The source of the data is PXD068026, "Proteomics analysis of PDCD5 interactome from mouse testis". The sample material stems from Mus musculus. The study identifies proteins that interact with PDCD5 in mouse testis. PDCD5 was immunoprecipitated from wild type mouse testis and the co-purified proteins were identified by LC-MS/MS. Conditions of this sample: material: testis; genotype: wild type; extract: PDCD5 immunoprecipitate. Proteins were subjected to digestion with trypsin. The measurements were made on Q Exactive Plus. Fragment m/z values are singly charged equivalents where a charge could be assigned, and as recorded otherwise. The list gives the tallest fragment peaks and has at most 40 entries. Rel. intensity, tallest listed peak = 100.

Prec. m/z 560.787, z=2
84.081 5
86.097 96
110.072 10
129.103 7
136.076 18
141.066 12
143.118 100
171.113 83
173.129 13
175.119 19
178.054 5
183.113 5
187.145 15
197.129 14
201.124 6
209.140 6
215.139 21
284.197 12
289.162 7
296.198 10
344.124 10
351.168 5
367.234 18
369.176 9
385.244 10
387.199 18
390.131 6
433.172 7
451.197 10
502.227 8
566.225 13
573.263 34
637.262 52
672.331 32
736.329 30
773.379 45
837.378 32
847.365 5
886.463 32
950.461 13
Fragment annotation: 175.119 y1, 451.197 y3, 566.225 y4, 637.262 y5, 736.329 y6, 837.378 y7, 950.461 y8, 171.113 b2, 284.197 b3, 385.244 b4, 387.199 y3-CH4SO, 502.227 y4-CH4SO, 573.263 y5-CH4SO, 672.331 y6-CH4SO, 773.379 y7-CH4SO, 886.463 y8-CH4SO, 367.234 b4-H2O, 143.118 a2, 173.129 TV-CO internal, 183.113 TV-H2O internal, 187.145 LT-CO internal, 197.129 LT-H2O internal, 201.124 TV internal, 215.139 LT internal, 433.172 VADM(ox) internal, 86.097 imm. L/I
Hits:
1) AVLTVADM(ox)ER, 99%
Mods: oxidation on M8; Chemical formula: C46H81N13O17S; Cleavages seen: 7 of 9; Species: Mus musculus; Order not shown by the fragments: A1-V2, M8-E9